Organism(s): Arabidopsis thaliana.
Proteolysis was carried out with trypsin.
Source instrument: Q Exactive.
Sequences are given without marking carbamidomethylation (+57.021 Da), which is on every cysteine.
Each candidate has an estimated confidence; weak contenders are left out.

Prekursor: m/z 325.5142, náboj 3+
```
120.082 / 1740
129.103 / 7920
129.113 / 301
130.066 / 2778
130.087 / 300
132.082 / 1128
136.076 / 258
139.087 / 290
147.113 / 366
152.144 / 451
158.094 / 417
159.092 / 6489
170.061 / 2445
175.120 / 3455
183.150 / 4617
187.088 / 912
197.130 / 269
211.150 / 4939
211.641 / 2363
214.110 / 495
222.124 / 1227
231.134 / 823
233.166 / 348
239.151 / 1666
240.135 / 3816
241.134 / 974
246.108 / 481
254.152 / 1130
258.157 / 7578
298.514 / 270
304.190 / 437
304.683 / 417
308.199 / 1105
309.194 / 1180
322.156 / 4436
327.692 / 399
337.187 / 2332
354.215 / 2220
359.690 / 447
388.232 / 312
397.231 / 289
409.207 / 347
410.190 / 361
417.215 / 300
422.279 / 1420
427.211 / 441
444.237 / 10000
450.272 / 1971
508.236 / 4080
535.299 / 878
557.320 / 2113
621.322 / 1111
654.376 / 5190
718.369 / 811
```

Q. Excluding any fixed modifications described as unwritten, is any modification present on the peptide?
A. Yes, it is modified: oxidation on M6.

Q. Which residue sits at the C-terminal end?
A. Arginine, written R.

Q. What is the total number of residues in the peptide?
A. Its length is 7 residues.

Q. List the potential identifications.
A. QKPIWM(+15.99)R
Posterior probability: 0.99
Other possibilities: none

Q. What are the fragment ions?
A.
m/z 129.113: imm(R)
m/z 158.094: y1-NH3
m/z 159.092: imm(W)
m/z 175.120: y1
m/z 239.151: b2-H2O
m/z 240.135: b2-NH3
m/z 246.108: y3-NH3²⁺
m/z 258.157: y2-CH4SO
m/z 322.156: y2
m/z 327.692: y5-CH4SO²⁺
m/z 337.187: b3-NH3
m/z 354.215: b3
m/z 359.690: y5²⁺
m/z 444.237: y3-CH4SO
m/z 450.272: b4-NH3
m/z 508.236: y3
m/z 557.320: y4-CH4SO
m/z 621.322: y4
m/z 654.376: y5-CH4SO
m/z 718.369: y5

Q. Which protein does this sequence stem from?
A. Heat shock protein 90-2 (HSP90-2, P55737), residues 264 to 270; it is shared, with other genes numbering 9.

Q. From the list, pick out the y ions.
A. y1, y2, y3, y4 and y5.

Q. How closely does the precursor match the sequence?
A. The expected m/z is 325.5129, making the error +4.1 ppm.

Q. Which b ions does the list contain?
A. b3.